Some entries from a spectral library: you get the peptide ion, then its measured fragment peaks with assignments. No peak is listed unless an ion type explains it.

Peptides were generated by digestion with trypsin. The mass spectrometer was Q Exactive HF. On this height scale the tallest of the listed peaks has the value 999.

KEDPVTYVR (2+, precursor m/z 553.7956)
136.075 <93> imm. Y, 158.092 <117> y1-NH3+, 175.120 <291> y1+, 201.123 <134> internal VT, 240.134 <182> b2-H2O+, 373.174 <125> b3+,
461.237 <67> internal PVTY, 538.291 <69> y4+, 734.420 <999> y6+, 849.439 <127> y7+, 978.475 <158> y8+
Certainty: high

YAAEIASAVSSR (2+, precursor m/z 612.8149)
136.076 <999> imm. Y, 143.081 <76> internal AA, 158.092 <67> y1-NH3+, 159.076 <54> internal AS, 173.092 <115> internal AE-CO, 175.119 <225> y1+,
201.087 <257> internal AE, 207.112 <587> a2+, 235.107 <699> b2+, 272.123 <124> internal AAE, 306.144 <276> b3+, 314.171 <74> internal AEI,
332.156 <99> y3-NH3+, 349.184 <89> y3+, 407.192 <76> a4+, 435.185 <87> b4+, 448.253 <108> y4+, 519.287 <132> y5+,
606.319 <354> y6+, 677.357 <773> y7+, 790.440 <420> y8+, 901.469 <54> y9-H2O+, 919.481 <212> y9+, 990.517 <323> y10+,
1061.553 <86> y11+
Certainty: high

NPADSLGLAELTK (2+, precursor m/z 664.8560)
129.103 <283> y1-H2O+, 130.086 <171> y1-NH3+, 141.102 <288> internal PA-CO, 147.113 <333> y1+, 169.097 <209> internal PA, 171.113 <113> internal LG,
184.108 <277> a2+, 195.076 <676> b2-NH3+, 201.087 <219> internal AE, 212.103 <616> b2+, 215.139 <114> internal LT, 230.151 <141> y2-H2O+,
242.150 <133> internal GLA, 248.161 <602> y2+, 265.128 <172> b3-H2O+, 266.113 <640> b3-NH3+, 283.140 <204> b3+, 284.124 <546> internal PAD,
314.171 <184> internal LAE, 361.244 <494> y3+, 381.140 <263> b4-NH3+, 398.165 <169> b4+, 468.175 <144> b5-NH3+, 490.287 <313> y4+,
561.325 <501> y5+, 674.407 <187> y6+, 731.429 <999> y7+, 844.516 <255> y8+, 931.550 <249> y9+, 1046.574 <326> y10+,
1117.605 <197> y11+
Certainty: high

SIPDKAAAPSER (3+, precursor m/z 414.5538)
157.097 <62> internal PS-CO, 158.093 <60> y1-NH3+, 173.128 <999> a2+, 175.119 <273> y1+, 183.113 <52> b2-H2O+, 185.091 <117> internal PS,
200.138 <61> internal KA, 201.122 <99> b2+, 213.087 <61> internal PD, 240.134 <60> internal AAP, 244.129 <79> internal DK, 341.182 <74> internal PDK,
391.195 <83> y3+, 412.218 <72> internal PDKA, 471.219 <114> y4-NH3+, 488.246 <251> y4+, 559.282 <136> y5+, 630.320 <296> y6+,
701.358 <340> y7+, 829.455 <65> y8+, 944.474 <80> y9+
Certainty: high

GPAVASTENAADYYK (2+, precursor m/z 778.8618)
127.087 <361> a2+, 129.102 <456> y1-H2O+, 130.087 <80> y1-NH3+, 136.076 <311> imm. Y, 141.103 <76> internal PA-CO, 143.118 <97> internal AV-CO,
147.113 <125> y1+, 155.082 <708> b2+, 169.097 <155> internal PA, 171.113 <59> internal AV, 186.088 <64> internal NA, 198.124 <141> a3+,
226.119 <999> b3+, 297.193 <356> a4+, 310.176 <144> y2+, 325.186 <89> b4+, 473.241 <151> y3+, 588.266 <153> y4+,
659.301 <125> y5+, 730.341 <98> y6+, 844.384 <79> y7+, 1074.474 <61> y9+, 1161.496 <119> y10+, 1232.547 <151> y11+,
1331.608 <63> y12+
Certainty: high